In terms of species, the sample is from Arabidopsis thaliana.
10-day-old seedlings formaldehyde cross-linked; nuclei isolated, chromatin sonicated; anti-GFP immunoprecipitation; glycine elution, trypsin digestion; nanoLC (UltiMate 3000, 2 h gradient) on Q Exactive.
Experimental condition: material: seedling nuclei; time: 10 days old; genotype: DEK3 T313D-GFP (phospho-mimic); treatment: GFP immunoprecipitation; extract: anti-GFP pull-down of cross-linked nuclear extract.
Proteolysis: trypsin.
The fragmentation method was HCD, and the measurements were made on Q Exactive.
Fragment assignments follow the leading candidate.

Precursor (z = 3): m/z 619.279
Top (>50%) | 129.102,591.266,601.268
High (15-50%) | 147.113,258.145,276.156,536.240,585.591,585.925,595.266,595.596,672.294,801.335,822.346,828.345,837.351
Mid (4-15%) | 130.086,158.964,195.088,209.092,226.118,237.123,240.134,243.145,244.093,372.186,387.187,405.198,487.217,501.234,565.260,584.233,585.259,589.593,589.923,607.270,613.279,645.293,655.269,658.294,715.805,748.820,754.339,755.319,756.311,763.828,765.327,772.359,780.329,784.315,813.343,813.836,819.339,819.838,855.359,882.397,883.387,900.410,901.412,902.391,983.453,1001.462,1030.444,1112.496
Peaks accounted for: 147.113 [y1], 276.156 [y2], 405.198 [y3], 536.240 [y4], 243.145 [b2], 372.186 [b3], 487.217 [b4], 601.268 [b5], 672.294 [b6], 801.335 [b7], 902.391 [b8], 1030.444 [b9], 855.359 [b13++], 129.102 [y1-H2O], 130.086 [y1-NH3], 258.145 [y2-H2O], 387.187 [y3-H2O], 226.118 [b2-NH3], 584.233 [b5-NH3], 655.269 [b6-NH3], 784.315 [b7-NH3], 613.279 [parent-H2O+++]
Peptide candidates: {"KNEDNAETQK(hex)MEEK": "good"}
PTMs: a hexose on K10 | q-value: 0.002 | Observed mass: 1854.815 Da | Order not fixed by the main ion series: K1-N2